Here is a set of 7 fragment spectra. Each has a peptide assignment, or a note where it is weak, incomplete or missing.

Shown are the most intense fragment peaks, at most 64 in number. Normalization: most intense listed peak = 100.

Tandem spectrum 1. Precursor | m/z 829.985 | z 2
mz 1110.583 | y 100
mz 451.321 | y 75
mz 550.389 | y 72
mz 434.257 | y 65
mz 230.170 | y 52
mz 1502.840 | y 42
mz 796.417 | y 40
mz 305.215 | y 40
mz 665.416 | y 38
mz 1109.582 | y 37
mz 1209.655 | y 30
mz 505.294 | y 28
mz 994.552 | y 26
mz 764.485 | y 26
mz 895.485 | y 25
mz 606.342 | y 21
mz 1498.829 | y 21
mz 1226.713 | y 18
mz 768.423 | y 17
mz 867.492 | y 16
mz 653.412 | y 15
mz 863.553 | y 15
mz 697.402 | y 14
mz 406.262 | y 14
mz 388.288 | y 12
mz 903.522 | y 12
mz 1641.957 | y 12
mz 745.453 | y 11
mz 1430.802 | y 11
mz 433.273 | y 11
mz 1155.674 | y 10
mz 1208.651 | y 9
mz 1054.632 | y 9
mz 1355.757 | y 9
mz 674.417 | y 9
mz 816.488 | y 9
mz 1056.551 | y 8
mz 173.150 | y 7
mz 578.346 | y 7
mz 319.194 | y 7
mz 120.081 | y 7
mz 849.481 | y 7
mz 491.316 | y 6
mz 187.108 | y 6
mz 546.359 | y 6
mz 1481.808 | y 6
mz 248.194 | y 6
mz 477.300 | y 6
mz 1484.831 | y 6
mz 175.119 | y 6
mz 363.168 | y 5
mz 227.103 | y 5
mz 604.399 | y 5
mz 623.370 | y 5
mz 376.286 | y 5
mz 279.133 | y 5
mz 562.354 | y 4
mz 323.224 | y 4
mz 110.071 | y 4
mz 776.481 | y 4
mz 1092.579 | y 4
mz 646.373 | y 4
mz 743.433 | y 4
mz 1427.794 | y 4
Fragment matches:
m/z 451.321: y1
m/z 550.389: y2
m/z 665.416: y3
m/z 764.485: y4
m/z 863.553: y5
m/z 434.257: b1
m/z 505.294: b2
m/z 606.342: b3
m/z 796.417: b4
m/z 895.485: b5
m/z 994.552: b6
m/z 1109.582: b7
m/z 1208.651: b8
m/z 406.262: a1
m/z 477.300: a2
m/z 578.346: a3
m/z 768.423: a4
m/z 867.492: a5
m/z 363.168: internal ATW(+3.99)
m/z 305.215: tag ion
Possible sequences:
1. (+304.21)-EATW(+3.99)VVDVK(+304.21) | 90%
Elemental formula: C63[13C]14H125N13[15N]4O22
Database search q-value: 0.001
Residues the ladder does not order: none

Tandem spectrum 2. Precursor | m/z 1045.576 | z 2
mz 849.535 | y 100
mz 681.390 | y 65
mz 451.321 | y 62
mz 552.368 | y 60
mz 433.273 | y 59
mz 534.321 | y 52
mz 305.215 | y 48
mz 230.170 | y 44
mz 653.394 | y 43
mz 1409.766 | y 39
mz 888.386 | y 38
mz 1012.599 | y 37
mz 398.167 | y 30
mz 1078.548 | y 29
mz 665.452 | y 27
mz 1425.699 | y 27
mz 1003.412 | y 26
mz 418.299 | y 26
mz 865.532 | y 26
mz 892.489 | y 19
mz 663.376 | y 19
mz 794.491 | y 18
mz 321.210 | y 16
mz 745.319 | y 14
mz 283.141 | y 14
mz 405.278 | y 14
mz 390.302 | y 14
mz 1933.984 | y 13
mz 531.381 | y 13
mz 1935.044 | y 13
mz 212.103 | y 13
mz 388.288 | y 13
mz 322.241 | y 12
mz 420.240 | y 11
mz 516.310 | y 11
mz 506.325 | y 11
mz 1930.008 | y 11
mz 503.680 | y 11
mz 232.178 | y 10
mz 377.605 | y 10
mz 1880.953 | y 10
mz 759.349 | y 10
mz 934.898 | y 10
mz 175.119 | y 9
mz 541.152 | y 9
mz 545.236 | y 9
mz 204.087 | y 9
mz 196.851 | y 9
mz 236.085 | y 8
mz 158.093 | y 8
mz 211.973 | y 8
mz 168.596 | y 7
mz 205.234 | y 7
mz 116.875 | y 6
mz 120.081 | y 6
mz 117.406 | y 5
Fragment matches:
m/z 451.321: y1
m/z 552.368: y2
m/z 665.452: y3
m/z 794.491: y4
m/z 865.532: y5
m/z 1012.599: y6
m/z 1409.766: y10
m/z 433.273: b1
m/z 534.321: b2
m/z 681.390: b3
m/z 892.489: b5
m/z 1078.548: b7
m/z 1425.699: b10
m/z 516.310: b2-H2O
m/z 663.376: b3-H2O
m/z 405.278: a1
m/z 506.325: a2
m/z 653.394: a3
m/z 212.103: internal PN
m/z 283.141: internal PNA
m/z 398.167: internal PNAD
m/z 545.236: internal PNADF
m/z 120.081: immonium F
m/z 305.215: tag ion
Possible sequences:
1. (+304.21)-QTFPNADFAEITK(+304.21) | 99%
Elemental formula: C83[13C]14H150N18[15N]4O28
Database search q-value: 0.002
Residues the ladder does not order: P4-N5, A6-D7

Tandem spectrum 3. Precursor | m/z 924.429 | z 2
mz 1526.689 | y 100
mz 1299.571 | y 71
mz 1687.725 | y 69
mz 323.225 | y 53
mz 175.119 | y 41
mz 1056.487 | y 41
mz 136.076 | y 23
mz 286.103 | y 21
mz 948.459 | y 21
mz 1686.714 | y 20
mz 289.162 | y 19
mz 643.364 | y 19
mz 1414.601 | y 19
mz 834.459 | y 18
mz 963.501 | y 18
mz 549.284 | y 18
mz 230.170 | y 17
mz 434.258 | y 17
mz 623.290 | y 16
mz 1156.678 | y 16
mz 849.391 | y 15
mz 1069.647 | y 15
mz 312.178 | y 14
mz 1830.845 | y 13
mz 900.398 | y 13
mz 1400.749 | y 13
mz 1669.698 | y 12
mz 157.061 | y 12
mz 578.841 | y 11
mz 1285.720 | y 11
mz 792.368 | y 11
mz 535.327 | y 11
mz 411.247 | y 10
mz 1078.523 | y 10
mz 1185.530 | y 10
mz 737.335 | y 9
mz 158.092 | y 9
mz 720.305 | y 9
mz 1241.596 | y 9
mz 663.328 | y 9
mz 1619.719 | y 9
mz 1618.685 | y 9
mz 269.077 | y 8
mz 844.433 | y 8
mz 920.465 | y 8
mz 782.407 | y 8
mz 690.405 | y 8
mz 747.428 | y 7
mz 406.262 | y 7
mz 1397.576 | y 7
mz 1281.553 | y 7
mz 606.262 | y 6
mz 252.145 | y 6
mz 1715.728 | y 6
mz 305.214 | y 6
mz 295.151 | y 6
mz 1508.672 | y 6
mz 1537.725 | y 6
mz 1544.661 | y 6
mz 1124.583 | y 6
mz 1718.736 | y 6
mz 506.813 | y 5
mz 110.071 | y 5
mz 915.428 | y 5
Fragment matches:
m/z 175.119: y1
m/z 289.162: y3
m/z 623.290: y6
m/z 737.335: y7
m/z 900.398: y8
m/z 1056.487: y10
m/z 1185.530: y11
m/z 1299.571: y12
m/z 1414.601: y13
m/z 434.258: b1
m/z 549.284: b2
m/z 663.328: b3
m/z 792.368: b4
m/z 849.391: b5
m/z 948.459: b6
m/z 158.092: y1-NH3
m/z 606.262: y6-NH3
m/z 720.305: y7-NH3
m/z 1281.553: y12-H2O
m/z 1397.576: y13-NH3
m/z 406.262: a1
m/z 920.465: a6
m/z 915.428: precursor-H2O++
m/z 136.076: immonium Y
m/z 305.214: tag ion
Possible sequences:
1. (+304.21)-EDNEGVYNGSW(+3.99)GGR | 85%
Elemental formula: C71[13C]7H115N21[15N]2O29
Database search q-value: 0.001
Residues the ladder does not order: G9-W11

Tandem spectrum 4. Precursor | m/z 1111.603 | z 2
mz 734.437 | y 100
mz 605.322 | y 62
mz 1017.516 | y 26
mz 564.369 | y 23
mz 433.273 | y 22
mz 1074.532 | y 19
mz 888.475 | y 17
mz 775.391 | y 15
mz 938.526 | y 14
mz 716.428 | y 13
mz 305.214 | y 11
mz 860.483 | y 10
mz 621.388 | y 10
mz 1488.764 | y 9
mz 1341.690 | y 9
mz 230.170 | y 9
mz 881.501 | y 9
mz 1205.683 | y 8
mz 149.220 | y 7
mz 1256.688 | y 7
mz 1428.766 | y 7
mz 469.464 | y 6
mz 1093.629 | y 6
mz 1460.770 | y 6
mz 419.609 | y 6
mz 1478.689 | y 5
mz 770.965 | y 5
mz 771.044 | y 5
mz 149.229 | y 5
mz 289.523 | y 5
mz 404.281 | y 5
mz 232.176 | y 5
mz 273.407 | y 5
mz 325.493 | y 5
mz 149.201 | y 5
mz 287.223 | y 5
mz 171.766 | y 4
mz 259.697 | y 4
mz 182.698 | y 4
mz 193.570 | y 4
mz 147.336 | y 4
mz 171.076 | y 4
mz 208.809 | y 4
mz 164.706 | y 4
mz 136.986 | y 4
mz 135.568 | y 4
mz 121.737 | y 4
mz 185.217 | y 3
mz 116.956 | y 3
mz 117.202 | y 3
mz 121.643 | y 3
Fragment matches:
m/z 564.369: y2
m/z 621.388: y3
m/z 734.437: y4
m/z 881.501: y5
m/z 938.526: y6
m/z 1205.683: y9
m/z 433.273: b1
m/z 605.322: b3
m/z 775.391: b5
m/z 888.475: b6
m/z 1017.516: b7
m/z 1074.532: b8
m/z 1341.690: b11
m/z 1488.764: b12
m/z 716.428: y4-H2O
m/z 860.483: a6
m/z 1460.770: a12
m/z 171.076: internal P(+15.99)G
m/z 305.214: tag ion
Possible sequences:
1. (+304.21)-QGDP(+15.99)GIEGPIGFP(+15.99)GP(+15.99)K(+304.21) | 75%

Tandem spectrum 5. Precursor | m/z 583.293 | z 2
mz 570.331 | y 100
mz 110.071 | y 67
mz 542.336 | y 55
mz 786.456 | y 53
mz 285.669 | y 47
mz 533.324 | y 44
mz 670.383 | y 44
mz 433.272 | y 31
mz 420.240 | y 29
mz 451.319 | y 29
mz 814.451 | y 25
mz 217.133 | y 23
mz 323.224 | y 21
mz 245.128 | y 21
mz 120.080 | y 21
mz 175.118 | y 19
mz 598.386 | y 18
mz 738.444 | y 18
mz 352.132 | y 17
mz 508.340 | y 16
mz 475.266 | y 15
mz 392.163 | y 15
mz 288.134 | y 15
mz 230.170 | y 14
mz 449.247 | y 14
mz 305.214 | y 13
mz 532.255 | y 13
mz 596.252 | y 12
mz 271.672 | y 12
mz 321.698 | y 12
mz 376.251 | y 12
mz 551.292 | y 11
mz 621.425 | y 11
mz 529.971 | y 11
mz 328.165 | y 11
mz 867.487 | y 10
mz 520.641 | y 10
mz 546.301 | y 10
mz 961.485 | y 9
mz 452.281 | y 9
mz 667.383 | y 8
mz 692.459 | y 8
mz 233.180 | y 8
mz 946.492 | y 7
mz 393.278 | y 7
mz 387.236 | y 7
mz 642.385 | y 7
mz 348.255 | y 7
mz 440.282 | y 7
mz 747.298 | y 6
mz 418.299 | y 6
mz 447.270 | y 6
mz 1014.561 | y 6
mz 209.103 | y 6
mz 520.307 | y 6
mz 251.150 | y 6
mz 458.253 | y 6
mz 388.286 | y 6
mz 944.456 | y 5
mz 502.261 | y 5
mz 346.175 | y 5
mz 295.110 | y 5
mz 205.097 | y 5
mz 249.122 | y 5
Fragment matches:
m/z 205.097: y1
m/z 352.132: y2
m/z 596.252: y4
m/z 376.251: b1
m/z 433.272: b2
m/z 570.331: b3
m/z 667.383: b4
m/z 814.451: b5
m/z 961.485: b6
m/z 288.134: y2-CH4SO
m/z 532.255: y4-CH4SO
m/z 348.255: a1
m/z 542.336: a3
m/z 786.456: a5
m/z 551.292: precursor-CH4SO++
m/z 392.163: internal PFM(+15.99)
m/z 110.071: immonium H
m/z 120.080: immonium F
m/z 305.214: tag ion
Possible sequences:
1. (+304.21)-AGHPFM(+15.99)W | 99%
Elemental formula: C49[13C]7H77N11[15N]2O12S
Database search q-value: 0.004
Residues the ladder does not order: none

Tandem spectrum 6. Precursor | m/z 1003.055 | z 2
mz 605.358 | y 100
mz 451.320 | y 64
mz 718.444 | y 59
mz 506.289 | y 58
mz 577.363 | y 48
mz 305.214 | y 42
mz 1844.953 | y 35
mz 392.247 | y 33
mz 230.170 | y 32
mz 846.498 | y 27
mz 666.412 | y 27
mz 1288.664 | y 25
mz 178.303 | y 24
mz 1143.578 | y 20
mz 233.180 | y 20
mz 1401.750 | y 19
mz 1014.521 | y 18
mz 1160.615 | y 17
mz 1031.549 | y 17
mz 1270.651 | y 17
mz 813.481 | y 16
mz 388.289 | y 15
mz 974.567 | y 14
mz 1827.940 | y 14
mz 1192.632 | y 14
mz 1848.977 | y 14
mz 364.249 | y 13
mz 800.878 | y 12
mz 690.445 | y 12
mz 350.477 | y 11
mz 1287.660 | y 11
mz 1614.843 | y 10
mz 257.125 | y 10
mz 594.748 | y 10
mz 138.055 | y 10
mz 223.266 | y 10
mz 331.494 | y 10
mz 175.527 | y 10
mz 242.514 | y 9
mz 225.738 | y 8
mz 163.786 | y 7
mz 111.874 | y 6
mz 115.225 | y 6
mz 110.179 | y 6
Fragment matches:
m/z 451.320: y1
m/z 666.412: y3
m/z 813.481: y4
m/z 1031.549: y5
m/z 1287.660: y7
m/z 392.247: b1
m/z 506.289: b2
m/z 605.358: b3
m/z 718.444: b4
m/z 846.498: b5
m/z 974.567: b6
m/z 1192.632: b7
m/z 1014.521: y5-NH3
m/z 1270.651: y7-NH3
m/z 364.249: a1
m/z 577.363: a3
m/z 690.445: a4
m/z 257.125: internal QQ
m/z 305.214: tag ion
Possible sequences:
1. (+304.21)-SNVIQQW(+31.99)FSQK(+304.21) | 90%
Elemental formula: C78[13C]14H143N19[15N]4O26
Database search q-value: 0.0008
Residues the ladder does not order: S9-Q10

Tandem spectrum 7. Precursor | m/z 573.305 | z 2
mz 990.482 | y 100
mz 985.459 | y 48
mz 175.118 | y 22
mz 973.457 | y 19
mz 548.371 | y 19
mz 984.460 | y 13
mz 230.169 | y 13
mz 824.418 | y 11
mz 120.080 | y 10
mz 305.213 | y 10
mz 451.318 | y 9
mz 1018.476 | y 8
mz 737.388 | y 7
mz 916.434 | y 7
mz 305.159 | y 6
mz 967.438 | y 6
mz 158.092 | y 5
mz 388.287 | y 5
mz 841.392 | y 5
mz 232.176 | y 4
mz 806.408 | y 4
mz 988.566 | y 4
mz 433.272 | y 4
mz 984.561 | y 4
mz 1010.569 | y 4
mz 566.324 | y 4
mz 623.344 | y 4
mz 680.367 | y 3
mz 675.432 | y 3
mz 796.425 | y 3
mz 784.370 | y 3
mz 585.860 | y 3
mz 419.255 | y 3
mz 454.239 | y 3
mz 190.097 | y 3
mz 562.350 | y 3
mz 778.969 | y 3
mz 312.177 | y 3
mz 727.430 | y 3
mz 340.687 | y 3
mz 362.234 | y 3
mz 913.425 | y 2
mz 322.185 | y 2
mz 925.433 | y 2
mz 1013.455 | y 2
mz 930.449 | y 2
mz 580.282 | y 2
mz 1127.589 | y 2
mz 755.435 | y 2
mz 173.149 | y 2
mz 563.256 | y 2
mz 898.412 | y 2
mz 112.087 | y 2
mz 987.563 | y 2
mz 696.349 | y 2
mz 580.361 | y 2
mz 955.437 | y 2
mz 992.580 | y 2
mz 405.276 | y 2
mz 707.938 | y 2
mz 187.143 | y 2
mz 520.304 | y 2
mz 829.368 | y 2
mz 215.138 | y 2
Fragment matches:
m/z 175.118: y1
m/z 322.185: y2
m/z 580.282: y6
m/z 784.370: y8
m/z 362.234: b1
m/z 419.255: b2
m/z 566.324: b3
m/z 623.344: b4
m/z 680.367: b5
m/z 737.388: b6
m/z 824.418: b7
m/z 158.092: y1-NH3
m/z 305.159: y2-NH3
m/z 563.256: y6-NH3
m/z 806.408: b7-H2O
m/z 796.425: a7
m/z 112.087: immonium R-NH3
m/z 120.080: immonium F
m/z 305.213: tag ion
Possible sequences:
1. (+304.21)-GGFGGGSFR | 99%
Elemental formula: C45[13C]7H77N13[15N]2O14
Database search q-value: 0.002
Residues the ladder does not order: none

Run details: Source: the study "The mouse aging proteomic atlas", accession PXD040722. The sample analysed here came from Mus musculus. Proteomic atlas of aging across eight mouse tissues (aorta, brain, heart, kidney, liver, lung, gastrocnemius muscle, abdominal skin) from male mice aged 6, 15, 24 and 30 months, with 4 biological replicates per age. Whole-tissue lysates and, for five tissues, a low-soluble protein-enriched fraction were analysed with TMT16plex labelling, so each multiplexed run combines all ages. Digestion was done with trypsin. Data were collected on Orbitrap Fusion Lumos.